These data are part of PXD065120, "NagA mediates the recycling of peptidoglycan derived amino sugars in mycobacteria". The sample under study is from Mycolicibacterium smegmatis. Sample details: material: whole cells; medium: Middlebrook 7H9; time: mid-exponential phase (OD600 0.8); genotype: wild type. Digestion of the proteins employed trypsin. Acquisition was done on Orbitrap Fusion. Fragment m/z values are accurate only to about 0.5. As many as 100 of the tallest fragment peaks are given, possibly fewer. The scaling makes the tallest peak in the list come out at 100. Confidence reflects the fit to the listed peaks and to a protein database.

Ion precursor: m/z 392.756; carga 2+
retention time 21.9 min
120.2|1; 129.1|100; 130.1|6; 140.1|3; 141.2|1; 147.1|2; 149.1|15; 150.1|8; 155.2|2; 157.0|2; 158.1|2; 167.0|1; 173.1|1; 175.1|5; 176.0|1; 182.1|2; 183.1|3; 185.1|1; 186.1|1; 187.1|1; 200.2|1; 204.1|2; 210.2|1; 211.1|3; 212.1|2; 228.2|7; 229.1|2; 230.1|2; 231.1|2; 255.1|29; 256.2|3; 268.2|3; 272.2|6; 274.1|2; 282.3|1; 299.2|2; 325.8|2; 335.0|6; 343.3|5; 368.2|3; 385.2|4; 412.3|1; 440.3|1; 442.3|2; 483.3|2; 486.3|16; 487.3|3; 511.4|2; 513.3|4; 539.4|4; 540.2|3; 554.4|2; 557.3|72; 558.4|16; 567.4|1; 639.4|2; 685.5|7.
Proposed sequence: VKATLPR (confidence 99%)
Modifications: none
Elemental formula: C35H65N11O9
Theoretical neutral mass: 783.4967 Da
Bonds covered: 6 of 6
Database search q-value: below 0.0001
Protein match: Fumarate hydratase class II (fumC, A0R2U8)
Neutral mass: 783.497 Da
Residues whose order the peaks leave open: none
Identified fragments:
| m/z | ion |
|---|---|
| 557.3 | y5 |
| 255.1 | y2-NH3 |
| 486.3 | y4 |
| 558.4 | y5 iso1 |
| 228.2 | b2 |
| 685.5 | y6 |
| 272.2 | y2 |
| 175.1 | y1 |
| 343.3 | y6++ |
| 539.4 | y5-H2O |
| 385.2 | y3 |
| 513.3 | b5 |
| 487.3 | y4 iso1 |
| 368.2 | y3-NH3 |
| 211.1 | b2-NH3 |
| 158.1 | y1-NH3 |